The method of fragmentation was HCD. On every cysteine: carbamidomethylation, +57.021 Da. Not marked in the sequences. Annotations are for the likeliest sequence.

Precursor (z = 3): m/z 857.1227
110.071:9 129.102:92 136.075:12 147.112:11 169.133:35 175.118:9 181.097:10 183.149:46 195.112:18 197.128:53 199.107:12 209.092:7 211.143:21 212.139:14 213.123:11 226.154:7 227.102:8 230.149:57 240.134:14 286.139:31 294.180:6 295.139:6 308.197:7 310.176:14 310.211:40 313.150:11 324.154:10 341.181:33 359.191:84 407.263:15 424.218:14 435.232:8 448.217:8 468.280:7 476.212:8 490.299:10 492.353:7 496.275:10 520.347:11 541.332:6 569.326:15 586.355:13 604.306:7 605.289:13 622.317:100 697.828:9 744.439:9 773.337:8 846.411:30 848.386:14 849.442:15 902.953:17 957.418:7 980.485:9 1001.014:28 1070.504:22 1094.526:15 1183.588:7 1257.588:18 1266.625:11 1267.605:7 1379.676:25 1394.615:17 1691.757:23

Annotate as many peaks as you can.
147.112 y1 | 310.176 y2 | 424.218 y3 | 622.317 y5 | 849.442 y8 | 980.485 y9 | 1094.526 y10 | 1257.588 y11 | 697.828 y12^2 | 846.411 y15^2 | 902.953 y16^2 | 1001.014 y18^2 | 230.149 b2 | 359.191 b3 | 569.326 b5 | 129.102 y1-18 | 604.306 y5-18 | 605.289 y5-17 | 212.139 b2-18 | 213.123 b2-17 | 341.181 b3-18 | 541.332 a5 | 169.133 int PV-28 | 181.097 int PT-18 | 183.149 int PI-28 | 197.128 int PV | 199.107 int PT | 209.092 int EP-18 | 211.143 int PI | 227.102 int EP | 295.139 int PTN-18 | 308.197 int PIP | 310.211 int IPV | 313.150 int PTN | 407.263 int PIPV | 435.232 int PTVH | 468.280 int KEPI | 476.212 int PTNY | 520.347 int PIPVL | 110.071 immonium H | 136.075 immonium Y

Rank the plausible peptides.
TKEPIPVLPTVHYNMGGIPTNYK (very high, 99%)

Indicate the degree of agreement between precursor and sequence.
The calculated m/z comes out at 857.1210, for an error of +2.0 ppm.

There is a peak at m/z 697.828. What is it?
mz=697.828; ion=y12^2; description=the last 12 residues (HYNMGGIPTNYK), charge 2+